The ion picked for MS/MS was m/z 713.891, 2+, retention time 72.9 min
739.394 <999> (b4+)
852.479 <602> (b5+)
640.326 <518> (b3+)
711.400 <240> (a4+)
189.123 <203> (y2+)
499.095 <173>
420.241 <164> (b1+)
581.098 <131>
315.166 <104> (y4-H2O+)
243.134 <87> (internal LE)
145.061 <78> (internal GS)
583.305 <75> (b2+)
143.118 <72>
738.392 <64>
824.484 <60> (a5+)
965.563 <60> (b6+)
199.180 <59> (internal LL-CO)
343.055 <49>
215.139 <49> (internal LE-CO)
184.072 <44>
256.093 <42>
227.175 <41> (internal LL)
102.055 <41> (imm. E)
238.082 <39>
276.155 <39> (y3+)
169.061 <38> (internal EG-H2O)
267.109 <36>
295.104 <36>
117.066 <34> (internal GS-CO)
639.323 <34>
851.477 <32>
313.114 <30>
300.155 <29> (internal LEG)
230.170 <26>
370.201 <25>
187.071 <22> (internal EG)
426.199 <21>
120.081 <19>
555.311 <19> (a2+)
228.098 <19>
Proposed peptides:
1) [+304.2071]-DYGVLLEGSGL [near certain, 99%]
PTMs: a TMTpro tag on the N-terminus
Chemical formula: C58[13C]7H104N12[15N]2O21
Calculated monoisotopic mass: 1425.7676 Da
Explained intensity: 80%
Bonds covered: 8 of 10
Protein match: Thioredoxin-dependent peroxide reductase, mitochondrial (PRDX3, P30048)
Residues: 171-181
Precursor neutral mass: 1425.767 Da
Stretches of unproven order: E7-G8, G10-L11

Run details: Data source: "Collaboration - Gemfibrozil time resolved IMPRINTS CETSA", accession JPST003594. Organism(s): Homo sapiens. Sample details: strain: PC3; fraction: 7. enzyme=trypsin. MS instrument: Q Exactive | fragmentation: HCD.